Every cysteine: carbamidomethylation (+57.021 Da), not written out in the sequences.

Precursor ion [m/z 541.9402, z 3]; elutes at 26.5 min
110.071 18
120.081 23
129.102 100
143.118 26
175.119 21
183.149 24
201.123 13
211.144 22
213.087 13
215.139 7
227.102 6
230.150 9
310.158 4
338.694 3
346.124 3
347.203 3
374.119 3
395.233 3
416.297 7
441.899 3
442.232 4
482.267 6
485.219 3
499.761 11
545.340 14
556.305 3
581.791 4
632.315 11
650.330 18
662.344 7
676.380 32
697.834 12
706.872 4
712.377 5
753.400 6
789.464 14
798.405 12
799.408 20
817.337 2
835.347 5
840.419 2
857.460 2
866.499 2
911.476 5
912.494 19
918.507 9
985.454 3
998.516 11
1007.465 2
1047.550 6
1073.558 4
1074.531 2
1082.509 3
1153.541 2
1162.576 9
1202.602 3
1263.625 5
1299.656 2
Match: TKMTDEEIMEKLR
Estimated probability: 0.99
Modified residues: none
Theoretical neutral mass: 1622.8008 Da
Share of listed intensity explained: 29%
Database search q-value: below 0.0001
Precursor neutral mass: 1622.799 Da
Order taken from the database: T1-K2, K11-L12
Fragment ions:
175.119: y_1+
416.297: y_3+
545.340: y_4+
676.380: y_5+
338.694: y_5++
789.464: y_6+
395.233: y_6++
918.507: y_7+
1047.550: y_8+
1162.576: y_9+
581.791: y_9++
1263.625: y_10+
632.315: y_10++
697.834: y_11++
230.150: b_2+
835.347: b_7+
817.337: b_7-H2O+
346.124: int TDE
374.119: int DEE

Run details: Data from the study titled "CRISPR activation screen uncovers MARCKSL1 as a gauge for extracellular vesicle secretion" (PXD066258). The material is from Homo sapiens. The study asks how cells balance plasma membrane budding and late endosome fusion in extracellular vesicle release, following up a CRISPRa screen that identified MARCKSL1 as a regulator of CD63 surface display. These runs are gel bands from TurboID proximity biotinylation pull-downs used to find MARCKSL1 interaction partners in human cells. The digesting enzyme was trypsin. Frag. method: HCD.